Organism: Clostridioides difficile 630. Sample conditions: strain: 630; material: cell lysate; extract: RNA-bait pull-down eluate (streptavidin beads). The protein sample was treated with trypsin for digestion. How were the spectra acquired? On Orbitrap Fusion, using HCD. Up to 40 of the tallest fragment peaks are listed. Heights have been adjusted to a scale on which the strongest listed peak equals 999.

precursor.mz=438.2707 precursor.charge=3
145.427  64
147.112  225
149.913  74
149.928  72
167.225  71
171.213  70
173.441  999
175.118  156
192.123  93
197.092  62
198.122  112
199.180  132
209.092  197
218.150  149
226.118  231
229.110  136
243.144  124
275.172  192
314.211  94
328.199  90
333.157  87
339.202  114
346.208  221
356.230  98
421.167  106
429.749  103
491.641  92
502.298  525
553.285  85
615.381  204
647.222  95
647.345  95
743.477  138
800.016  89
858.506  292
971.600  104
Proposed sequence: VNKIDKLGVAGAK
Certainty: firm
PTMs: none
Molecular formula: C58H105N17O17
Calculated monoisotopic mass: 1311.7874 Da
Precursor mass error: +2.2 ppm
Backbone bonds with an ion: 8 of 12
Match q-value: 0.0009
Protein's organism: Clostridioides difficile
Precursor neutral mass: 1311.790 Da
Stretches of unproven order: V1-I4, G8-V9
Matched peaks:
145.427  64 = unknown
147.112  225 = y1+
149.913  74 = unknown
149.928  72 = unknown
167.225  71 = unknown
171.213  70 = unknown
173.441  999 = unknown
175.118  156 = unknown
192.123  93 = unknown
197.092  62 = b2-NH3+
198.122  112 = unknown
199.180  132 = unknown
209.092  197 = unknown
218.150  149 = y2+
226.118  231 = unknown
229.110  136 = unknown
243.144  124 = int. NK
275.172  192 = y3+
314.211  94 = unknown
328.199  90 = y4-H2O+
333.157  87 = unknown
339.202  114 = unknown
346.208  221 = y4+
356.230  98 = int. NKI
421.167  106 = unknown
429.749  103 = unknown
491.641  92 = unknown
502.298  525 = y6+
553.285  85 = unknown
615.381  204 = y7+
647.222  95 = unknown
647.345  95 = unknown
743.477  138 = y8+
800.016  89 = unknown
858.506  292 = y9+
971.600  104 = unknown